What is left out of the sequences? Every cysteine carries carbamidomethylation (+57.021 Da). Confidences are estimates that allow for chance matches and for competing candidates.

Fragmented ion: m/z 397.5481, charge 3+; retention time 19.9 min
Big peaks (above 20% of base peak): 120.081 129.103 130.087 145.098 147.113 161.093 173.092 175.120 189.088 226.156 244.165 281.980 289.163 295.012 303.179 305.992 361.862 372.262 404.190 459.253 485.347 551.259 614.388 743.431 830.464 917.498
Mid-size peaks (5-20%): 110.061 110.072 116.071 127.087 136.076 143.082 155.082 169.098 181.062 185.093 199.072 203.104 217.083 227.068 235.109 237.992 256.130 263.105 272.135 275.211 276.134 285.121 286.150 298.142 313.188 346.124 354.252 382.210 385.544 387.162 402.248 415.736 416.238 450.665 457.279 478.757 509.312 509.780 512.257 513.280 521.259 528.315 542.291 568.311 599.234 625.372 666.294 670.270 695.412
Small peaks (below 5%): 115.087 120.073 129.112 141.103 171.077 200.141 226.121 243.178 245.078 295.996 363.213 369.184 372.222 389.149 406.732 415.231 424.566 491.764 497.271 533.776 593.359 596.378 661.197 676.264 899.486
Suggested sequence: ATTSSEELPKK
Estimated confidence: very high, 99%
Other candidates: -
Chemical formula: C50H87N13O20 | Protein match: DNA-directed RNA polymerase III subunit RPC8 (POLR3H, Q9Y535) | Species: Homo sapiens
Fragment matches: y3 372.262 | y1-H2O 129.103 | y7 830.464 | a2 145.098 | b2 173.092 | y8 917.498 | y1 147.113 | y8++ 459.253 | y1-NH3 130.087 | y5 614.388 | y6 743.431 | y4 485.347 | y9++ 509.780 | b2-H2O 155.082 | y7++ 415.736 | internal-SEE 346.124 | y3-H2O 354.252 | y2 275.211 | b3-H2O 256.130 | y4++ 243.178 | y8-H2O 899.486 | y6-H2O++ 363.213 | y6++ 372.222 | y7-H2O++ 406.732 | y5-H2O 596.378

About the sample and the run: Species: Homo sapiens. Ion dissociation was performed by HCD.